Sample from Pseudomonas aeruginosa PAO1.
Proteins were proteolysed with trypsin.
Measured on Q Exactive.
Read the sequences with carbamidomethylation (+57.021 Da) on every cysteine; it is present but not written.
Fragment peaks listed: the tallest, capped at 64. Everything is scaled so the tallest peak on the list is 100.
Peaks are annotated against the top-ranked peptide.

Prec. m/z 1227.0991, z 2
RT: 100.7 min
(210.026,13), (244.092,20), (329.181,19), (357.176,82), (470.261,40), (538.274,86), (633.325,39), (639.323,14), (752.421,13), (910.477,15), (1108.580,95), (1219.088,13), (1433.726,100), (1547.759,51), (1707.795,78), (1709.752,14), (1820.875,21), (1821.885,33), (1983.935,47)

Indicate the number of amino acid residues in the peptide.
22 residues in total.

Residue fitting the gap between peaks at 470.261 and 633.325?
Observed difference: 163.064. Matching residue: tyrosine (Y). Residue mass: 163.063.

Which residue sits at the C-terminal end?
Arginine, symbol R.

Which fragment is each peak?
538.27 → y4
639.32 → y5 +T
910.48 → y8 +GTL
1108.58 → y10 +PT
1433.73 → y13 +PNN
1547.76 → y14 +N
1707.80 → y15 +C
1820.88 → y16 +I
1983.94 → y17 +Y
244.09 → b3 +DAG
357.18 → b4 +L
470.26 → b5 +I
633.33 → b6 +Y
329.18 → a4
1821.89 → y16 isotope

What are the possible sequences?
DAGLIYICNPNNPTGTLTPHER (0.99)